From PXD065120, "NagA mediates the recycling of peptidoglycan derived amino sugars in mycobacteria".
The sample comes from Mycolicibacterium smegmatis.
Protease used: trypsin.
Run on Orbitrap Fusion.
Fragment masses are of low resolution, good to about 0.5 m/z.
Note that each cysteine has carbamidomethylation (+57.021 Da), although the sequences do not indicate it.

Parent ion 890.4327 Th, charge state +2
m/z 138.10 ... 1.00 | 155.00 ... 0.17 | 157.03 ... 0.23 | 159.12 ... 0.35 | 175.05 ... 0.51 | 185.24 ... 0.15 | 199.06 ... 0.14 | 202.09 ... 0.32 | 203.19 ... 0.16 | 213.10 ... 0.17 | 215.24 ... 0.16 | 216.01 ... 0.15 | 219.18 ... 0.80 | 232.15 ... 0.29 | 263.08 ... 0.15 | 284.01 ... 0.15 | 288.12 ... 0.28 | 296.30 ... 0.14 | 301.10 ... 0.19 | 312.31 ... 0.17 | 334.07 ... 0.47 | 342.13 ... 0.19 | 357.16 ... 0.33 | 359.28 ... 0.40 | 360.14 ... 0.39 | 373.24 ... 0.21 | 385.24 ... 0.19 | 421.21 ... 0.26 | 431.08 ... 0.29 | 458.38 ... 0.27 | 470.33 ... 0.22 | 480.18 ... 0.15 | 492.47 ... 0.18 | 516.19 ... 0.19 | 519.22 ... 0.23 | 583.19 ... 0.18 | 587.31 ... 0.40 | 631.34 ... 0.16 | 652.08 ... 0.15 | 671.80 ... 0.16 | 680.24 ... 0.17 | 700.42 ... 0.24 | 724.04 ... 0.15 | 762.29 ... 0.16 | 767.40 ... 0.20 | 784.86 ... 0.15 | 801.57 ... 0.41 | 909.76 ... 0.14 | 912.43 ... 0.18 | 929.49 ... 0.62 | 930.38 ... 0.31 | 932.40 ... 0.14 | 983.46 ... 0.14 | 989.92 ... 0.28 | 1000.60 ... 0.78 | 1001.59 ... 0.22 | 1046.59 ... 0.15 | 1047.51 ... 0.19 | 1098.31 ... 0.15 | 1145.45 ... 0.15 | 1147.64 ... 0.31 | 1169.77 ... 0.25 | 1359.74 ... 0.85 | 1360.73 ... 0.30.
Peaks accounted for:
175.05 → y(1)
288.12 → y(2)
359.28 → y(3)
458.38 → y(4)
587.31 → y(5)
700.42 → y(6)
801.57 → y(7)
929.49 → y(8)
1000.60 → y(9)
1147.64 → y(10)
1359.74 → y(12)
724.04 → y(13)++
219.18 → b(2)
334.07 → b(3)
421.21 → b(4)
157.03 → y(1)-H2O
342.13 → y(3)-NH3
912.43 → y(8)-NH3
762.29 → b(7)-H2O
930.38 → y(8) 13C
1001.59 → y(9) 13C
1360.73 → y(12) 13C
Best match: AM(ox)DSPDFAQTIEVAIR [secure, 99%]
PTMs: oxidation on M2
Formula: C76H122N20O27S
Monoisotopic mass: 1778.8509 Da
Cleavages seen: 13 of 15
Protein's organism: Mycolicibacterium smegmatis
Measured neutral mass: 1778.851 Da
Residues whose order the peaks leave open: A1-M2, P5-D6